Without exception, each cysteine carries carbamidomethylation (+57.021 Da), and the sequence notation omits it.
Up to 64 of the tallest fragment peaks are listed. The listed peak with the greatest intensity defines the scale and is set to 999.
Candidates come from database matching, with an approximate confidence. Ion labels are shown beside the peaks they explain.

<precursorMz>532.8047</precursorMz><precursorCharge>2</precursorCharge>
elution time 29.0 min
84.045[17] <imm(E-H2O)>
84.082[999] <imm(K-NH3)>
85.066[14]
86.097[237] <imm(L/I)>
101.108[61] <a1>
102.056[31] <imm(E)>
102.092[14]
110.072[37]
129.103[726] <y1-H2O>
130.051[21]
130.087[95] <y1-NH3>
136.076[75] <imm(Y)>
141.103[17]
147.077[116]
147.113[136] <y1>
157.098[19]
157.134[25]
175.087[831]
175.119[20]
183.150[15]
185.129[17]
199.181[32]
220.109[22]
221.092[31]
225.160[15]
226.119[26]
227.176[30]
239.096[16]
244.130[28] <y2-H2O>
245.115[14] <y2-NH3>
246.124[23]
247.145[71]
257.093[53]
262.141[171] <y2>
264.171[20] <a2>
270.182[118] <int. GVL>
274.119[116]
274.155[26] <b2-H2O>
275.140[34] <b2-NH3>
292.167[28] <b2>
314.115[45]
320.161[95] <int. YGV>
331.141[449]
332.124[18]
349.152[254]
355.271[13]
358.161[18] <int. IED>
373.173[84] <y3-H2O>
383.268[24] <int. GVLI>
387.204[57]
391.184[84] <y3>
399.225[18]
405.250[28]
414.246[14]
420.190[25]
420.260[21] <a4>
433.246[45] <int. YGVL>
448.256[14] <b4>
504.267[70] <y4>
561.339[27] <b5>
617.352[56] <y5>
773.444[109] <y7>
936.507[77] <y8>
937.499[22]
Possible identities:
1. KYGVLIEDK - 99%
Molecular formula: C49H81N11O15
Share of listed intensity explained: 58%
Backbone bonds with an ion: 7 of 8
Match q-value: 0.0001

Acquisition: The study covers Candidatus Kuenenia stuttgartensis and Candidatus Brocadia sapporoensis. Digestion protease: trypsin. MS/MS on Q Exactive, fragmentation by HCD.